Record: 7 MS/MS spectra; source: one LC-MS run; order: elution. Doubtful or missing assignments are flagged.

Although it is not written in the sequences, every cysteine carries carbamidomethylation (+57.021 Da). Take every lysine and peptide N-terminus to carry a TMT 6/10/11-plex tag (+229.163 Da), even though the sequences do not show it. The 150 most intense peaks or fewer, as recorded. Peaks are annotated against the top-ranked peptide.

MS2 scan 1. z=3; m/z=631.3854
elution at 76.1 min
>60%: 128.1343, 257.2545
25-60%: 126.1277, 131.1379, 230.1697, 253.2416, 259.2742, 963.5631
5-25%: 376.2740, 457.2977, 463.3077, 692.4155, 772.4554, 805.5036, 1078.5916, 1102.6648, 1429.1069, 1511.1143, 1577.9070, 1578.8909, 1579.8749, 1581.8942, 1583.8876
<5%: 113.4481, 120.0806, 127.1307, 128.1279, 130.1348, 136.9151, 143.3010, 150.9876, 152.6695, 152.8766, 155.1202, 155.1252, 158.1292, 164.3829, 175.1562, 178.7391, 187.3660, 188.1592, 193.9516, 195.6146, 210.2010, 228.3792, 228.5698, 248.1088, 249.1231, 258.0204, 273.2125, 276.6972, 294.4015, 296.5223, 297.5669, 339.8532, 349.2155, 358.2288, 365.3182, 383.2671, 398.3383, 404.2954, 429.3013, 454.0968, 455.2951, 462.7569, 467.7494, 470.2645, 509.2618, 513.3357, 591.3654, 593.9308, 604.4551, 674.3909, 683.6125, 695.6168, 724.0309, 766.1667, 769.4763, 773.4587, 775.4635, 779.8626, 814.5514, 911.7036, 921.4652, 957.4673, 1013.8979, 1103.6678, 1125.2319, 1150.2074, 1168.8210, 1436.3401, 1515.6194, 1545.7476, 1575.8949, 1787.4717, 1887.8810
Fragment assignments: 376.2740 = y1; 463.3077 = y2; 591.3654 = y3; 692.4155 = y4; 805.5036 = y5; 963.5631 = y7; 1078.5916 = y8; 358.2288 = b2; 457.2977 = b3; 814.5514 = b4; 273.2125 = a1; 429.3013 = a3; 230.1697 = intact tag; 126.1277 = tag reporter; 127.1307 = tag reporter; 128.1279 = tag reporter; 128.1343 = tag reporter; 130.1348 = tag reporter; 131.1379 = tag reporter
Top hit: AGVKN[Deamidated]GTLTQSK
Conf.: good, 90%
Other candidates: n/a
Modifications: deamidation on N5; Calculated mass: 1891.1347 Da; Precursor mass error: -0.2 ppm; Bond coverage: 9 of 11; Organism: Mytilus galloprovincialis

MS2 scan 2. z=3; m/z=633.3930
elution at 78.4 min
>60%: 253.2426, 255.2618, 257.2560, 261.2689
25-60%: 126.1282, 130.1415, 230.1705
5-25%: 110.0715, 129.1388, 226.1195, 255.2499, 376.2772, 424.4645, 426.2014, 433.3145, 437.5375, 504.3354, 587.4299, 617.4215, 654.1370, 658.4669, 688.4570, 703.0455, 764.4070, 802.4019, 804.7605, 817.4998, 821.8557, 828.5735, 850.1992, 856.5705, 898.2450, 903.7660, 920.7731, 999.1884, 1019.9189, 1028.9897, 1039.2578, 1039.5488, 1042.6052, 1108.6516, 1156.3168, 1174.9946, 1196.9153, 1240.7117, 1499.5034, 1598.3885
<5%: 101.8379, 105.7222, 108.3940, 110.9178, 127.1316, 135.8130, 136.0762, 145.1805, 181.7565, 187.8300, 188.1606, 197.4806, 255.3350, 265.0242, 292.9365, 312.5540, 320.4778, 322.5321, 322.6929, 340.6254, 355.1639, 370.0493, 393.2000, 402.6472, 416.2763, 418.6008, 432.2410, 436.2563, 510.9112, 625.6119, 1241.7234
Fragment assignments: 376.2772 = y1; 504.3354 = y2; 617.4215 = y3; 688.4570 = y4; 817.4998 = y5; 1042.6052 = y7; 1240.7117 = y9; 587.4299 = b1; 658.4669 = b2; 856.5705 = b4; 828.5735 = a4; 230.1705 = intact tag; 126.1282 = tag reporter; 127.1316 = tag reporter; 129.1388 = tag reporter; 130.1415 = tag reporter; 1241.7234 = y9 M+1
Top hit: KAPTPQEAIQK
Conf.: firm, 99%
Other candidates: n/a
Modifications: only the fixed ones; Calculated mass: 1897.1605 Da; Precursor mass error: -1.8 ppm; Bond coverage: 8 of 10; Organism: Mytilus galloprovincialis

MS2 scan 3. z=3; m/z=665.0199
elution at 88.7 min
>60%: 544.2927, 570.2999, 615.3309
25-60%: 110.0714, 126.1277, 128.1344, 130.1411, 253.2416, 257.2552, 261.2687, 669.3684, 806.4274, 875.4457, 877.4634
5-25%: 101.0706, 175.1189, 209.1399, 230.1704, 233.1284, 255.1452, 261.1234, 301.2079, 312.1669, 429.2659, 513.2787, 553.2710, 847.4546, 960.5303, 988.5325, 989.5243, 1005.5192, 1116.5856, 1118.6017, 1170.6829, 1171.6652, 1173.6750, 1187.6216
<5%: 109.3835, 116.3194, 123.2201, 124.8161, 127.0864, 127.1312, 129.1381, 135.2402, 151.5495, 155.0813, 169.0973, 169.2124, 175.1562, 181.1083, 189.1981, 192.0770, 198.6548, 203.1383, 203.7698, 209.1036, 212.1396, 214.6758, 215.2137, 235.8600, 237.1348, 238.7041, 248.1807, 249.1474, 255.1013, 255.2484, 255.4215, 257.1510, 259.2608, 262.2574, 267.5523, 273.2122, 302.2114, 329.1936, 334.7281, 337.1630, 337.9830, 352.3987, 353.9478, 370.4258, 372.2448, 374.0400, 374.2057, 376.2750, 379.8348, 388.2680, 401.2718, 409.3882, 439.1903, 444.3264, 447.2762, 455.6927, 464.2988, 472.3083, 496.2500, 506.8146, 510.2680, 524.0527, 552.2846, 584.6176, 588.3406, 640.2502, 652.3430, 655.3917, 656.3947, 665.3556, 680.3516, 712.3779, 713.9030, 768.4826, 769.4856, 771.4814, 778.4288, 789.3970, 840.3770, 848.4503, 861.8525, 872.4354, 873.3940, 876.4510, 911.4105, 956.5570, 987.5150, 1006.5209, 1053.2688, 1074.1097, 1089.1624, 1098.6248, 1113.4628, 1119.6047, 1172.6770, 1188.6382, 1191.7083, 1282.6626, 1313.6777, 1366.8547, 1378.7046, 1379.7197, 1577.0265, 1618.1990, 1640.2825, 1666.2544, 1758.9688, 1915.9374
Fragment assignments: 175.1189 = y1; 329.1936 = y3; 513.2787 = y5; 570.2999 = y6; 669.3684 = y7; 806.4274 = y8; 877.4634 = y9; 1005.5192 = y10; 1118.6017 = y11; 301.2079 = b1; 429.2659 = b2; 544.2927 = b3; 615.3309 = b4; 712.3779 = b5; 875.4457 = b6; 988.5325 = b7; 1116.5856 = b8; 1187.6216 = b9; 255.1452 = y2-NH3; 312.1669 = y3-NH3; 496.2500 = y5-NH3; 552.2846 = y6-H2O; 553.2710 = y6-NH3; 652.3430 = y7-NH3; 789.3970 = y8-NH3; 987.5150 = y10-H2O; 273.2122 = a1; 401.2718 = a2; 847.4546 = a6; 960.5303 = a7; 127.0864 = int(GP-CO); 155.0813 = int(GP); 169.0973 = int(AP); 181.1083 = int(AH-CO); 209.1036 = int(AH); 209.1399 = int(HV-CO); 233.1284 = int(PY-CO); 237.1348 = int(HV); 261.1234 = int(PY); 337.1630 = int(QAH); 374.2057 = int(PYL); 101.0706 = imm Q; 110.0714 = imm H; 230.1704 = intact tag; 126.1277 = tag reporter; 127.1312 = tag reporter; 128.1344 = tag reporter; 129.1381 = tag reporter; 130.1411 = tag reporter; 302.2114 = b1 M+1; 848.4503 = a6 M+1; 876.4510 = b6 M+1; 1006.5209 = y10 M+1; 1119.6047 = y11 M+1
Top hit: AQN[Deamidated]APYLQAHVGPSGPR
Conf.: firm, 99%
Other candidates: n/a
Modifications: deamidation on N3; Calculated mass: 1992.0380 Da; Precursor mass error: -0.1 ppm; Bond coverage: 14 of 16; Organism: Mytilus galloprovincialis

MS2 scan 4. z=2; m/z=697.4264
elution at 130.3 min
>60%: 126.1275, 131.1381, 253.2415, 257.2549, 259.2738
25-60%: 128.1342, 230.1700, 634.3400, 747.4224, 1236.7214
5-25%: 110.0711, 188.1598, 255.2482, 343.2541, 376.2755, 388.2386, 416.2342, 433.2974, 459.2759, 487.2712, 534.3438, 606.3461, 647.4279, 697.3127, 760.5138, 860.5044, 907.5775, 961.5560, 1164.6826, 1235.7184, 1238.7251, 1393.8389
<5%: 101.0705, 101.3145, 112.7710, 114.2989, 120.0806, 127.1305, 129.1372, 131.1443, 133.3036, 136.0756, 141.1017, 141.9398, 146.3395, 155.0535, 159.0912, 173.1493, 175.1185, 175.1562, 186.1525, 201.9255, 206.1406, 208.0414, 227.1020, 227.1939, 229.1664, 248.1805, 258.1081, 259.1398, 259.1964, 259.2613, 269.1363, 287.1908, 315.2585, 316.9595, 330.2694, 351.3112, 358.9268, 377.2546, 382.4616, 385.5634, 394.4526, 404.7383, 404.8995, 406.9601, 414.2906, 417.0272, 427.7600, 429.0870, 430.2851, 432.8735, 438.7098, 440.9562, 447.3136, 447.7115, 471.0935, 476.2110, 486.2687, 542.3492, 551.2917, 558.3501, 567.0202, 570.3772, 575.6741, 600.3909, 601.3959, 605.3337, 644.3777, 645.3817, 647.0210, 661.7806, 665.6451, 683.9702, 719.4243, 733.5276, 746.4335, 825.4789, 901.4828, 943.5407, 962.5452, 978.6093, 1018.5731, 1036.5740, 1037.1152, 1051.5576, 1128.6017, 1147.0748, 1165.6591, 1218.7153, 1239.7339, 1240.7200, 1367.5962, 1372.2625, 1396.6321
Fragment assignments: 376.2755 = y1; 433.2974 = y2; 534.3438 = y3; 647.4279 = y4; 760.5138 = y5; 907.5775 = y6; 978.6093 = y7; 287.1908 = b1; 416.2342 = b2; 487.2712 = b3; 634.3400 = b4; 747.4224 = b5; 860.5044 = b6; 961.5560 = b7; 1018.5731 = b8; 943.5407 = b7-H2O; 259.1964 = a1; 388.2386 = a2; 459.2759 = a3; 606.3461 = a4; 719.4243 = a5; 1393.8389 = p; 120.0806 = imm F; 230.1700 = intact tag; 126.1275 = tag reporter; 127.1305 = tag reporter; 128.1342 = tag reporter; 129.1372 = tag reporter; 131.1381 = tag reporter; 131.1443 = tag reporter
Top hit: GEAFILTGK
Conf.: fair, 75%
Other candidates: other (speculative, 25%)

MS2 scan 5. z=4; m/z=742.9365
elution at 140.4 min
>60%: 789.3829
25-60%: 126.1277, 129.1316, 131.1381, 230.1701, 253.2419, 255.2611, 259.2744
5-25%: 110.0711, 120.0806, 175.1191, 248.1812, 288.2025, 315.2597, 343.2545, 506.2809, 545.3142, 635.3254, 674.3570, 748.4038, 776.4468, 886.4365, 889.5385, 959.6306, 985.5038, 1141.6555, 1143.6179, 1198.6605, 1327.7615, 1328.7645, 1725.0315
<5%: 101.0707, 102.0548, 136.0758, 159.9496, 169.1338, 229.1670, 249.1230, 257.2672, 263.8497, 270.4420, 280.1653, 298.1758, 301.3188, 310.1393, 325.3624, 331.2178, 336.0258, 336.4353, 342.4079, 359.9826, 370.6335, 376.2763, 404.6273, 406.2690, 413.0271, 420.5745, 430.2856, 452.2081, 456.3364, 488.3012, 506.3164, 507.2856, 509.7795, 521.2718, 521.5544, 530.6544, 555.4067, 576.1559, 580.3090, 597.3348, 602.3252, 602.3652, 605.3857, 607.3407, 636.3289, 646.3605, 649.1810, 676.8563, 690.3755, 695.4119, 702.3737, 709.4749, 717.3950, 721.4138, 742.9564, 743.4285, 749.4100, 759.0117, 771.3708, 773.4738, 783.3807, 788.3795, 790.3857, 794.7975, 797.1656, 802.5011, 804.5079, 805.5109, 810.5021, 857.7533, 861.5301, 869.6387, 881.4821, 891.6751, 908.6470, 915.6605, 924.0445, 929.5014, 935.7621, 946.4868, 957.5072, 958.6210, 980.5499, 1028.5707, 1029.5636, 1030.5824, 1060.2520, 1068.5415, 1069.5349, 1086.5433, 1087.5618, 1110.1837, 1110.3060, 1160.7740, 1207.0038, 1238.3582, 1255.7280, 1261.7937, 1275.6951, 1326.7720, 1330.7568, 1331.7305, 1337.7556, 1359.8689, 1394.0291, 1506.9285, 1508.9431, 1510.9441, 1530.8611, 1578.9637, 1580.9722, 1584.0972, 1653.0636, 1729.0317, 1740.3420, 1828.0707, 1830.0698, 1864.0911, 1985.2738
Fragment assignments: 376.2763 = y1; 959.6306 = y4; 709.4749 = y6^2+; 759.0117 = y7^2+; 331.2178 = b1; 430.2856 = b2; 545.3142 = b3; 674.3570 = b4; 789.3829 = b5; 886.4365 = b6; 985.5038 = b7; 1086.5433 = b8; 771.3708 = b5-H2O; 1068.5415 = b8-H2O; 646.3605 = a4; 957.5072 = a7; 280.1653 = int(PVT-H2O); 298.1758 = int(PVT); 102.0548 = imm E; 120.0806 = imm F; 230.1701 = intact tag; 126.1277 = tag reporter; 129.1316 = tag reporter; 131.1381 = tag reporter; 790.3857 = b5 M+1
Top hit: TVDEDPVTFAFVTKPEKK picked at isotope +1
Conf.: firm, 99%
Other candidates: n/a
Modifications: only the fixed ones; Calculated mass: 2966.7140 Da; Bond coverage: 12 of 17

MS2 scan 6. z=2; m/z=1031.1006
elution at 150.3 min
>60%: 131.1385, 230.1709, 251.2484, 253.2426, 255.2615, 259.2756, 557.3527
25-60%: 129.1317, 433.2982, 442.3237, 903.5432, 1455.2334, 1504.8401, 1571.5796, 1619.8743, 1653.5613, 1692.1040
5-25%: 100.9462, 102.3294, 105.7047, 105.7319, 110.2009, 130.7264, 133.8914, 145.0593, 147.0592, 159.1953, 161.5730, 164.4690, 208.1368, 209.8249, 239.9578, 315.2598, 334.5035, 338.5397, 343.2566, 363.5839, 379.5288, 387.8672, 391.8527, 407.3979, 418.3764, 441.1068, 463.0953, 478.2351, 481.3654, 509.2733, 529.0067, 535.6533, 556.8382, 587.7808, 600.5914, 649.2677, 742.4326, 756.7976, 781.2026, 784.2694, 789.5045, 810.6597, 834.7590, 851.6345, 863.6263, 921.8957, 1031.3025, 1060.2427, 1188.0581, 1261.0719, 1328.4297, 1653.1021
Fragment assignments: 433.2982 = y2; 789.5045 = y6; 903.5432 = y7; 1504.8401 = y13; 1619.8743 = y14; 343.2566 = b1; 442.3237 = b2; 557.3527 = b3; 742.4326 = b5; 315.2598 = a1; 230.1709 = intact tag; 129.1317 = tag reporter; 131.1385 = tag reporter
Top hit: LVN[Deamidated]GQTTTINLGSVGK
Conf.: fair, 65%
Other candidates: other (speculative, 35%)

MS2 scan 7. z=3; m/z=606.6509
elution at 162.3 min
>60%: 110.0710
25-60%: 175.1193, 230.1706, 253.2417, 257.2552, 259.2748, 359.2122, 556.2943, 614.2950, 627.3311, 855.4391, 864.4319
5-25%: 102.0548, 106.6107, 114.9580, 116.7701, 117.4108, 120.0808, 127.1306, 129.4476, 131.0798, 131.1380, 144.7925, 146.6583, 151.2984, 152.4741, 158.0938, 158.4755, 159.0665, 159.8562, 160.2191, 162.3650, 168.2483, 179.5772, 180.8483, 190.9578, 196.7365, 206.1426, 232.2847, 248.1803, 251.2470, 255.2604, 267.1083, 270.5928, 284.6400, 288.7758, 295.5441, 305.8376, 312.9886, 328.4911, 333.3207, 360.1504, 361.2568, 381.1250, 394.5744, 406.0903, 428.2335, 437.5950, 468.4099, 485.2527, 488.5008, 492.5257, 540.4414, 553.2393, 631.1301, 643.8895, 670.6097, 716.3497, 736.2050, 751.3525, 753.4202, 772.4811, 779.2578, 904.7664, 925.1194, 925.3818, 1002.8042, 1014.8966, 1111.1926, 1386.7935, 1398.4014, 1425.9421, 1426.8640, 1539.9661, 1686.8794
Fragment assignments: 175.1193 = y1; 485.2527 = y3; 614.2950 = y4; 751.3525 = y5; 864.4319 = y6; 359.2122 = b1; 428.2335 = b2; 556.2943 = b3; 627.3311 = b4; 855.4391 = b6; 158.0938 = y1-NH3; 102.0548 = imm E; 110.0710 = imm H; 120.0808 = imm F; 230.1706 = intact tag; 127.1306 = tag reporter; 131.1380 = tag reporter
Top hit: ES[Dehydrated]QALDVLHEYFR
Conf.: good, 90%
Other candidates: n/a
Modifications: dehydration on S2; Calculated mass: 1816.9311 Da; Precursor mass error: -0.1 ppm; Bond coverage: 10 of 12; Organism: Mytilus galloprovincialis

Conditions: The biological material was derived from Mytilus galloprovincialis. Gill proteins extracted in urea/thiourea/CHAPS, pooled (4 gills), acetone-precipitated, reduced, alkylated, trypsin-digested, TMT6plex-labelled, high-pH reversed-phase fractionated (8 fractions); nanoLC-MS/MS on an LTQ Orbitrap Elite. Conditions of this sample: run type: fraction series; material: gills; mixed conditions: control, solvent control (acetone) and TDCPP 10 µg/L at 7 and 28 days; extract: high pH reversed-phase peptide fraction; fraction: fraction 6. Protein digestion was performed with trypsin. Data were collected on LTQ Orbitrap Elite.